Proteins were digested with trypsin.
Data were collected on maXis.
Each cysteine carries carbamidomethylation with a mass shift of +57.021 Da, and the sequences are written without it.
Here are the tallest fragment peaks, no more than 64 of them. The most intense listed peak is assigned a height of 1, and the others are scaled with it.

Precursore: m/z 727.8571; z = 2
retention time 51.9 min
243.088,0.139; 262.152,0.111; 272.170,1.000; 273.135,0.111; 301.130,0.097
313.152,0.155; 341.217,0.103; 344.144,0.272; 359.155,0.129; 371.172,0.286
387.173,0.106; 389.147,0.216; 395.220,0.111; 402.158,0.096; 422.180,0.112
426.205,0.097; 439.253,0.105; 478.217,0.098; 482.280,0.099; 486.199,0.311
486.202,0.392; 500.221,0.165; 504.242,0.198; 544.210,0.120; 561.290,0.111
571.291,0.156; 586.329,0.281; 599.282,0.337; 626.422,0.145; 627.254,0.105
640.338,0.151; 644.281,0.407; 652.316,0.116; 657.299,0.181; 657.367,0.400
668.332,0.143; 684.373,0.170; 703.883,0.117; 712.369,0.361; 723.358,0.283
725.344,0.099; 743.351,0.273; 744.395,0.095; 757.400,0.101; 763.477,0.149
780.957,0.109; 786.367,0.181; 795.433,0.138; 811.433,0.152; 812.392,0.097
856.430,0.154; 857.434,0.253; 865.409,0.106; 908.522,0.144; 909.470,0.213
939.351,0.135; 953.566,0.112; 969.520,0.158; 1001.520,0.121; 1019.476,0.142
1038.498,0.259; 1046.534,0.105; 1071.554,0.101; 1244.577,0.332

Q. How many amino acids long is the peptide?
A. 12 residues in total.

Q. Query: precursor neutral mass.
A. By the relation M = (m/z − 1.00728) × 2, M is 1453.700 Da.

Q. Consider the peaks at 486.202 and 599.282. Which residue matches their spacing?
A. Gap 113.080: leucine or isoleucine (L/I), residue mass 113.084.

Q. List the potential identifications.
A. PLCDLLVCPDPR
Probability correct: 99%

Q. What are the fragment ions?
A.
mz,ion
272.170,y2
371.172,b3
389.147,internal-LCD
486.202,b4
571.291,a5
599.282,b5
627.254,y5-NH3
644.281,y5
684.373,a6
712.369,b6
725.344,y6-H2O
743.351,y6
811.433,b7
856.430,y7
969.520,y8
1244.577,y10

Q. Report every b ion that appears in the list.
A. b3, b4, b5, b6 and b7.

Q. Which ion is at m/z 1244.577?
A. At m/z 1244.577: y10, corresponding to the last 10 residues (CDLLVCPDPR), charge 1+.

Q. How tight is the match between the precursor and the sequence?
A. Computed m/z 727.8602, giving -4.2 ppm error.

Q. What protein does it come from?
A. Importin subunit alpha-1 (IMPA1, Q96321), residues 416 to 427 (other genes whose proteins hold it: 4).